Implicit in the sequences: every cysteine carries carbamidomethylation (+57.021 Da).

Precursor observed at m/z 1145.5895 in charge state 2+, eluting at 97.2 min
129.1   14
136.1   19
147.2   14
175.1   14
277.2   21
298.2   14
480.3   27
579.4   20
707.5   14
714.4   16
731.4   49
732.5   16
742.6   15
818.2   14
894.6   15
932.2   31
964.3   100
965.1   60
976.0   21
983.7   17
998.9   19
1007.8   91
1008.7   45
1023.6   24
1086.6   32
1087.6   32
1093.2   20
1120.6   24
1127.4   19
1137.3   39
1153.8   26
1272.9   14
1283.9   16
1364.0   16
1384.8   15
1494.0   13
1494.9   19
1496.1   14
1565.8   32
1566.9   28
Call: LYSPLGM[Oxidation]ETEGLQLYVGYLK
Certainty: 90%
Modified residues: oxidation on M7; Molecular formula: C106H164N22O32S; Calculated monoisotopic mass: 2289.1603 Da; Precursor mass error: +1.8 ppm; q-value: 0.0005; Neutral mass: 2289.164 Da; Residues the ladder does not order: L1-Y2, P4-E10, G11-L12, Q13-L14, G17-L19
Interpreted peaks: 964.3 y17(2+), 1007.8 y18(2+), 480.3 y4, 1153.8 y10, 277.2 b2, 579.4 y5, 136.1 imm(Y), 1494.9 y13-H2O, 983.7 y8, 742.6 y6, 129.1 y1-H2O, 147.2 y1

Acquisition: The biological material was derived from Arabidopsis thaliana. Affinity purification-mass spectrometry was used to identify proteins interacting with the Arabidopsis histone H3K4 methyltransferase SDG2 and the COMPASS-like subunit S2Lb. Immunoprecipitates from myc-SDG2 and S2Lb-GFP expressing seedlings were compared with wild-type seedling controls across biological replicates. Conditions of this sample: material: seedlings; time: 10 days old. The proteins had been digested by trypsin. Tandem mass spectra were obtained on Orbitrap Fusion. Fragment tolerance: 0.5 m/z.